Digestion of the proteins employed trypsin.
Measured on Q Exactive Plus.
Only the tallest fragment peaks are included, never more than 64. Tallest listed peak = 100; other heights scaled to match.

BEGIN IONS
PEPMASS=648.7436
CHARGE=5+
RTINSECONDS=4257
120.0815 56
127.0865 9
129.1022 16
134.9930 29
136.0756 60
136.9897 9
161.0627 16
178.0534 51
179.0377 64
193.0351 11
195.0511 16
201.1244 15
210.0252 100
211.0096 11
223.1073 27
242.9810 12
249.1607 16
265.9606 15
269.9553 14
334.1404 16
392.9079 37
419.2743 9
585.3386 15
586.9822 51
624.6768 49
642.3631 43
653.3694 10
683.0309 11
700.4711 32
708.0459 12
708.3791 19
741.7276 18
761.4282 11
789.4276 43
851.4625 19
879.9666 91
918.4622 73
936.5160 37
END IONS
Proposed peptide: VRLTN[+0.9840]GFEVTSYIGGEGHNLQEHSVILIR, probability 85%
Theoretical neutral mass: 3238.6735 Da
Precursor mass error: +2.5 ppm
Backbone bonds with an ion: 11 of 28
Observed mass: 3238.682 Da
Residues the ladder does not order: V1-N5, S11-Y12, G15-E22, S24-R29
Peak assignments: y6 = 700.4711, y7²⁺ = 419.2743, y15²⁺ = 851.4625, y16²⁺ = 879.9666, y16³⁺ = 586.9822, y17²⁺ = 936.5160, y17³⁺ = 624.6768, y19³⁺ = 708.0459, y20³⁺ = 741.7276, b5 = 585.3386, b6 = 642.3631, b7 = 789.4276, b8 = 918.4622, int. VT = 201.1244, int. GFE = 334.1404, imm(F) = 120.0815, imm(Y) = 136.0756, y19³⁺ iso1 = 708.3791